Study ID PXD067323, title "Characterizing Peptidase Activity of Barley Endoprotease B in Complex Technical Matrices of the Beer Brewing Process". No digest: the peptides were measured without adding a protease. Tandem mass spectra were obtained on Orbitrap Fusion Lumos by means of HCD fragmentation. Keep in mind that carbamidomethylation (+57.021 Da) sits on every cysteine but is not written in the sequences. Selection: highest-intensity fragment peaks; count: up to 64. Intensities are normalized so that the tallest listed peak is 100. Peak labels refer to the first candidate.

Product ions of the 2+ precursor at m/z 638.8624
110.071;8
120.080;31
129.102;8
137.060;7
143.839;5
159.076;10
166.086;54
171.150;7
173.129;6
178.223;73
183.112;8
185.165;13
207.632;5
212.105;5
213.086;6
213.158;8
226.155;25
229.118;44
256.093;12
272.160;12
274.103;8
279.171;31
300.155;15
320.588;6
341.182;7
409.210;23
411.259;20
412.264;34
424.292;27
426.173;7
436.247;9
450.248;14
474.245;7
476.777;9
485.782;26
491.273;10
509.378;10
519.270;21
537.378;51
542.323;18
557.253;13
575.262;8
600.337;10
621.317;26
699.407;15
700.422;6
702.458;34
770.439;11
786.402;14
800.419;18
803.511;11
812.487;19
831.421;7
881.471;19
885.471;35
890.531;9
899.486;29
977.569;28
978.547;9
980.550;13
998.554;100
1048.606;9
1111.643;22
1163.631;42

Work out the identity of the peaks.
y(1)+ +F = 166.086, y(2)+ +I = 279.171, y(6)+ = 702.458, y(7)+ +T = 803.511, y(8)+ +S = 890.531, y(9)+ +S = 977.569, y(10)+ +A = 1048.606, y(11)+ +D = 1163.631, b(2)+ +ID = 229.118, b(3)+ +A = 300.155, b(6)+ +SST = 575.262, b(8)+ +PK = 800.419, b(9)+ +V = 899.486, b(9)++ = 450.248, b(10)+ +V = 998.554, b(11)+ +I = 1111.643, b(6)-H2O+ = 557.253, b(9)-H2O+ = 881.471, b(10)-H2O+ = 980.550, b(10)-NH3++ = 491.273, a(3)+ = 272.160, int(AS) = 159.076, int(VI-CO) = 185.165, int(VI) = 213.158, int(PK) = 226.155, int(DAS-H2O) = 256.093, int(DAS) = 274.103, int(PKVV) = 424.292, int(PKVVI) = 537.378, imm(F) = 120.080

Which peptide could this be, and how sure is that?
IDASSTPKVVIF
Assignment confidence: 99%
Could also be: none in contention